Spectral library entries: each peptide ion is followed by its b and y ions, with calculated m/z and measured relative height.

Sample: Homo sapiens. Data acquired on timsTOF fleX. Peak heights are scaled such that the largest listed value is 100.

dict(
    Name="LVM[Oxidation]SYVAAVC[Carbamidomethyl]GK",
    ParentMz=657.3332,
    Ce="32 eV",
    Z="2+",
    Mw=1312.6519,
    ms2={364.165: (67, "y3"), 463.233: (57, "y4"), 534.270: (75, "y5"), 605.308: (27, "y6"), 610.291: (38, "b5"), 704.376: (100, "y7"), 709.359: (41, "b6"), 851.433: (12, "b8"), 867.439: (99, "y8"), 950.502: (27, "b9"), 954.471: (23, "y9"), 1101.507: (41, "y10")}
)

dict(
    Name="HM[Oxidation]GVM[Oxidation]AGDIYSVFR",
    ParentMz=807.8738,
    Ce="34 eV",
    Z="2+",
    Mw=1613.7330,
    ms2={441.191: (68, "b4"), 671.351: (76, "y5"), 784.435: (100, "y6"), 831.312: (15, "b8"), 944.396: (24, "b9"), 1027.521: (19, "y9"), 1107.460: (71, "b10"), 1174.556: (49, "y10"), 1330.646: (54, "y12")}
)

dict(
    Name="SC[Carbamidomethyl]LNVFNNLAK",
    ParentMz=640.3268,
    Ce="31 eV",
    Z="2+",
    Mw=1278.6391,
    ms2={475.197: (92, "b4"), 559.320: (71, "y5"), 574.265: (56, "b5"), 706.388: (100, "y6"), 721.334: (81, "b6"), 805.457: (45, "y7"), 919.500: (23, "y8"), 1032.584: (28, "y9")}
)

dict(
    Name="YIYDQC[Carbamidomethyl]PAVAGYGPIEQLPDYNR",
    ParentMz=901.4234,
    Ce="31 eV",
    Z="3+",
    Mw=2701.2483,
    ms2={440.218: (57, "b3"), 452.225: (23, "y3"), 453.227: (80, "y7^2+"), 555.245: (40, "b4"), 567.252: (38, "y4"), 622.817: (70, "y10^2+"), 651.328: (64, "y11^2+"), 664.305: (100, "y5"), 683.304: (16, "b5"), 732.859: (66, "y12^2+"), 761.370: (93, "y13^2+"), 777.389: (60, "y6"), 796.889: (60, "y14^2+"), 843.334: (58, "b6"), 846.423: (55, "y15^2+"), 905.448: (46, "y7"), 930.468: (61, "y17^2+"), 1010.483: (19, "y18^2+"), 1011.424: (50, "b8"), 1034.490: (18, "y8"), 1110.492: (21, "b9"), 1181.530: (34, "b10"), 1213.558: (35, "y21^2+"), 1238.551: (23, "b11"), 1244.627: (34, "y10"), 1301.648: (7, "y11"), 1401.614: (28, "b12"), 1458.636: (17, "b13")}
)

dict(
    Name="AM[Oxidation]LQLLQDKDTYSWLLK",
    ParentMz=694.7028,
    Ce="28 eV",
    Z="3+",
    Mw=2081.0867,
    ms2={219.080: (49, "b2"), 332.164: (17, "b3"), 455.755: (45, "y7^2+"), 460.222: (53, "b4"), 559.360: (36, "y4"), 573.307: (47, "b5"), 634.830: (62, "y10^2+"), 646.392: (79, "y5"), 686.391: (36, "b6"), 698.859: (70, "y11^2+"), 755.401: (84, "y12^2+"), 809.456: (17, "y6"), 811.943: (46, "y13^2+"), 814.449: (16, "b7"), 875.972: (100, "y14^2+"), 929.476: (27, "b8"), 932.514: (51, "y15^2+"), 968.498: (29, "b16^2+"), 1006.032: (31, "y16^2+"), 1025.530: (44, "y8"), 1153.625: (7, "y9"), 1268.652: (26, "y10"), 1509.795: (44, "y12")}
)

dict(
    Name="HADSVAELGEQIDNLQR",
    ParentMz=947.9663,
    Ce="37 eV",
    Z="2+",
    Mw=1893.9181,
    ms2={411.162: (100, "b4"), 510.231: (21, "b5"), 530.305: (30, "y4"), 581.268: (56, "b6"), 710.310: (58, "b7"), 823.394: (21, "b8"), 886.474: (26, "y7"), 1015.517: (35, "y8"), 1072.538: (23, "y9"), 1137.517: (40, "b11"), 1185.622: (36, "y10"), 1314.665: (54, "y11"), 1385.702: (9, "y12")}
)